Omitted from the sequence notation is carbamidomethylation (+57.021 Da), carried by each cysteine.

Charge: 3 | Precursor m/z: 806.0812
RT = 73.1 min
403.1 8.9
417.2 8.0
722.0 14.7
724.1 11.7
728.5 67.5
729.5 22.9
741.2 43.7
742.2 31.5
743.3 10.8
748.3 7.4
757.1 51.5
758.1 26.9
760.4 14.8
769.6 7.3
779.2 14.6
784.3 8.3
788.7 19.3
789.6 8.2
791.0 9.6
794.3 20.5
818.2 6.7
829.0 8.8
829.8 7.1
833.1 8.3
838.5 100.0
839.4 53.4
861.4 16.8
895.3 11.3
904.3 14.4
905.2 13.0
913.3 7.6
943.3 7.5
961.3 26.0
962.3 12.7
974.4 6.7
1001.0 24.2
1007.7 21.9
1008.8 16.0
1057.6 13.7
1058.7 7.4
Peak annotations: 417.2 is y3 +IER, 760.4 is y6 +TEL, 861.4 is y7 +T, 974.4 is y8 +I, 728.5 is y13(2+), 757.1 is y14(2+) +G, 838.5 is y15(2+) +Y, 895.3 is y16(2+) +I, 1007.7 is y18(2+) +PQ, 403.1 is b4, 741.2 is b7 +PQI, 904.3 is b8 +Y, 961.3 is b9 +G, 722.0 is b14(2+), 829.0 is b16(2+) +IT, 943.3 is b9-H2O, 962.3 is b9 13C
Leading candidate: SSLDPQIYGPPESAITTELIER
P(correct): 0.90
Modifications: none
Calculated mass: 2415.2169 Da
Error: +2.0 ppm
Share of listed intensity explained: 55%
Bonds covered: 9 of 21
Measured neutral mass: 2415.222 Da

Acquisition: Proteins were subjected to digestion with trypsin. The peptide ions were fragmented by CID. Low-resolution MS/MS; allow 0.5 m/z on fragment masses.